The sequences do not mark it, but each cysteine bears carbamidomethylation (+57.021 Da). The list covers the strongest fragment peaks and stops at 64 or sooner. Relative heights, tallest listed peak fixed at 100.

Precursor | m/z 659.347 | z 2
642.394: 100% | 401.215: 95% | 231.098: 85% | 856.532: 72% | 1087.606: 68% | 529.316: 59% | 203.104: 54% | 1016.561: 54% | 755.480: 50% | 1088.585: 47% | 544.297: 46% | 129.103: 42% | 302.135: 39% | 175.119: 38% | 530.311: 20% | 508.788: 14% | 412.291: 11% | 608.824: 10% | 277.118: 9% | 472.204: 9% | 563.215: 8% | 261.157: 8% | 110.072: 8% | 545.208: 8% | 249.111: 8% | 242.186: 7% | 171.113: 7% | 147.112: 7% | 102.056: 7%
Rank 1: TEACTILKPER (prob. 0.99)
Elemental formula: C55H96N16O19S
Theoretical neutral mass: 1316.6758 Da
Cleavages seen: 9 of 10
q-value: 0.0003
Protein: Protein prune homolog 2 (Prune2, Q52KR3)
Taxon: Mus musculus
Residues the ladder does not order: P9-E10
Ions assigned:
642.394: 100% <y5> | 401.215: 95% <y3> | 231.098: 85% <b2> | 856.532: 72% <y7> | 1087.606: 68% <y9> | 529.316: 59% <y4> | 203.104: 54% <a2> | 1016.561: 54% <y8> | 755.480: 50% <y6> | 1088.585: 47% <unassigned> | 544.297: 46% <y9(2+)> | 129.103: 42% <unassigned> | 302.135: 39% <b3> | 175.119: 38% <y1> | 530.311: 20% <y4 isotope> | 508.788: 14% <y8(2+)> | 412.291: 11% <unassigned> | 608.824: 10% <y10(2+)> | 277.118: 9% <unassigned> | 472.204: 9% <unassigned> | 563.215: 8% <b5> | 261.157: 8% <unassigned> | 110.072: 8% <unassigned> | 545.208: 8% <b5-H2O> | 249.111: 8% <unassigned> | 242.186: 7% <internal LK> | 171.113: 7% <unassigned> | 147.112: 7% <unassigned> | 102.056: 7% <E immonium>

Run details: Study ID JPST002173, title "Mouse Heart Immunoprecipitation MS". organism=Mus musculus. Peptides were produced with trypsin as the protease. What were the spectra measured on? Q Exactive.